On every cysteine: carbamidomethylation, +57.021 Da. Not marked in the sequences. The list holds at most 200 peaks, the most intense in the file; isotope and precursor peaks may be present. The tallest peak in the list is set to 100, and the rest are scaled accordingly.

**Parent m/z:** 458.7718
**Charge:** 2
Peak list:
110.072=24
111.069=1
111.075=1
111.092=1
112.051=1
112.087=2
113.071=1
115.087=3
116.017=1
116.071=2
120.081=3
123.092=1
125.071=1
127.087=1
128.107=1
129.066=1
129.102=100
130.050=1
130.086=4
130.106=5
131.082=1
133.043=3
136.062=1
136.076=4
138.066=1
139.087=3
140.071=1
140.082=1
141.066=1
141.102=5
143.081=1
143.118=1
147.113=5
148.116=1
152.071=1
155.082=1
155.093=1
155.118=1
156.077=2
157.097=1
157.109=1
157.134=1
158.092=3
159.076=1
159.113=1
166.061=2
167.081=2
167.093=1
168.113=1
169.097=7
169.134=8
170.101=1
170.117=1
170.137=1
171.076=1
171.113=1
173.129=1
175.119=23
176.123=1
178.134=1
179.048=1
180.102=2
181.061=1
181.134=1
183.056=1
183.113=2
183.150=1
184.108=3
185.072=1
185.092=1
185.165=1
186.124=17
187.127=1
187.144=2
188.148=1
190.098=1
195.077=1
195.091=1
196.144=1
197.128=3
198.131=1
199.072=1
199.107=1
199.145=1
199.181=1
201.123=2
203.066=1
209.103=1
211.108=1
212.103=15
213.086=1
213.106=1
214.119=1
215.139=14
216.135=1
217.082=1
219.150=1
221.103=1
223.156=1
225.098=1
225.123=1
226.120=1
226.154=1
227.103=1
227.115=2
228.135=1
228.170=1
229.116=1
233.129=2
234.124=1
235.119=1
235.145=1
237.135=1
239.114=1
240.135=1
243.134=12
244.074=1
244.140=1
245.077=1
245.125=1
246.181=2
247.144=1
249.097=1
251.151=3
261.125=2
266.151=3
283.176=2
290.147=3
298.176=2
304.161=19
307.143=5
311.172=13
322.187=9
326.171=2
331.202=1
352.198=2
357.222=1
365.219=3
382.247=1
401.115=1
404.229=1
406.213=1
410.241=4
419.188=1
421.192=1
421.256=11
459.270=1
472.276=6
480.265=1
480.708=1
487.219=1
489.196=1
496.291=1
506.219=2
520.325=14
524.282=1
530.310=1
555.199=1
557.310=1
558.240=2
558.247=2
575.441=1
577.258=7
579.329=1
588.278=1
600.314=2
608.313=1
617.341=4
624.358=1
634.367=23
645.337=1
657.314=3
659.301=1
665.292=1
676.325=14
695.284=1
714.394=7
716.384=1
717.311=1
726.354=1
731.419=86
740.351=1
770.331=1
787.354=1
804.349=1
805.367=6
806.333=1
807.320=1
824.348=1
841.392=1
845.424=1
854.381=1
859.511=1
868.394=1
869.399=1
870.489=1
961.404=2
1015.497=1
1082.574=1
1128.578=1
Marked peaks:
175.12	y1 +R
322.19	y2 +F
421.26	y3 +V
520.33	y4 +V
634.37	y5 +N
731.42	y6 +P
859.51	y7 +K
186.12	b2 +GK
283.18	b3 +P
496.29	b5 +NV
157.11	y1-H2O
158.09	y1-NH3
404.23	y3-NH3
617.34	y5-NH3
714.39	y6-NH3
168.11	b2-H2O
169.10	b2-NH3
266.15	b3-NH3
240.14	b5-NH3²⁺
311.17	internal PNV
410.24	internal PNVV
557.31	internal PNVVF
112.09	immonium R-NH3
120.08	immonium F
170.10	b2-NH3 isotope
176.12	y1 isotope
187.13	b2 isotope
Putative peptide: GKPNVVFR (prob. 99%)
Elemental formula: C42H69N13O10; Precursor mass error: +0.0 ppm; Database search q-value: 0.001; Neutral mass: 915.529 Da; Order not fixed by the main ion series: none

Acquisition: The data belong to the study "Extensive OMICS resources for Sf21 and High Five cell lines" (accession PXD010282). Species in the dataset: Spodoptera frugiperda and Trichoplusia ni. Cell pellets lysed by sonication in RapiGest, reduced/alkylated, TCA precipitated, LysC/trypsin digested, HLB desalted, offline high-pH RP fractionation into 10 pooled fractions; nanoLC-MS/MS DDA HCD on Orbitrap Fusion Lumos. Digestion: trypsin. Charge deconvolution was applied to those fragments whose charge was readable.